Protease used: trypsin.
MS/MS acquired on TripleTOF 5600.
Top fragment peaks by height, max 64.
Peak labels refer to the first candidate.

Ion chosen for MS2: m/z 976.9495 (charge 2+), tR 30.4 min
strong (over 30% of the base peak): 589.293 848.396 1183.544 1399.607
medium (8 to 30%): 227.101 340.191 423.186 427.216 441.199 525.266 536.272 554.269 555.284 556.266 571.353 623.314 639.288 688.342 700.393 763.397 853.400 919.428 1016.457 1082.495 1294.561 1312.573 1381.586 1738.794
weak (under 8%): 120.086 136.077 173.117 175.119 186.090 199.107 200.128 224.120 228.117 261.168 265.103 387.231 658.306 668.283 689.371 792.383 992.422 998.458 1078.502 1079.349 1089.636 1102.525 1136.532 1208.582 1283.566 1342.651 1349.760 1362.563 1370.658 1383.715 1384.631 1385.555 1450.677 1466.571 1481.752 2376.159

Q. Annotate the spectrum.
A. {"136.08": "immonium Y", "175.12": "y1+", "199.11": "int(TP)", "227.10": "int(PE)", "423.19": "b4-H2O+", "427.22": "int(PELS)", "441.20": "b4+", "536.27": "b5-H2O+", "589.29": "y5+", "623.31": "b6-H2O+", "848.40": "y7+", "853.40": "b8-H2O+", "919.43": "y8+", "1016.46": "b9-H2O+", "1082.50": "y9+", "1183.54": "y10+", "1294.56": "y11-H2O+", "1312.57": "y11+", "1381.59": "y12-H2O+", "1399.61": "y12+", "1738.79": "y15+"}

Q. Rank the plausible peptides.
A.
1. (+42.01)-ATPELSETYAC(+57.02)VPSTER - 0.99

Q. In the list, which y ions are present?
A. y1, y5, y7, y8, y9, y10, y11, y12 and y15.

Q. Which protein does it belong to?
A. Actin-interacting protein 1-2 (E6C27_scaffold274G004360, A0A5A7UVD1), residues 2 to 18 (shared; other genes: 1).